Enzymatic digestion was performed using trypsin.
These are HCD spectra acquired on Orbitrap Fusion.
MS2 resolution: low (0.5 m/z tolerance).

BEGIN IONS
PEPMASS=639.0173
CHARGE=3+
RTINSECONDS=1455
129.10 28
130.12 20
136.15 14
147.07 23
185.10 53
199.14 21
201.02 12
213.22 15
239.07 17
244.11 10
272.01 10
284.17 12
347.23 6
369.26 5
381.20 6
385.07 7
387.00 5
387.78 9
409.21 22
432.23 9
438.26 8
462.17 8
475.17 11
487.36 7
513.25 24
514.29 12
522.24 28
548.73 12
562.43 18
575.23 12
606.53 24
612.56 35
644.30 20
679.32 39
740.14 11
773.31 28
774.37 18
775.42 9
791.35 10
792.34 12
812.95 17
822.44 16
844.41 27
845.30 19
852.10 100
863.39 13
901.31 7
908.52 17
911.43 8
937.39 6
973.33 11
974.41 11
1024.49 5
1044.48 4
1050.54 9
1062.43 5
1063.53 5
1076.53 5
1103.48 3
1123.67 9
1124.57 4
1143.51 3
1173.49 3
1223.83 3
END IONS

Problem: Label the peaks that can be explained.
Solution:
147.07	y1
347.23	y3
475.17	y5
679.32	y7
792.34	y8
1223.83	y13
612.56	y13^2+
740.14	y15^2+
852.10	y17^2+
908.52	y18^2+
213.22	b2
1123.67	b11
562.43	b11^2+
432.23	b13^3+
129.10	y1-18
1076.53	y12-18
575.23	b5-18
185.10	a2
409.21	a4
1124.57	b11 13C

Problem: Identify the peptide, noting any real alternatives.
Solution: VISHRVETGSGIGFGATVK - confident, 99%

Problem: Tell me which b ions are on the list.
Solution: b2, b11 and b13.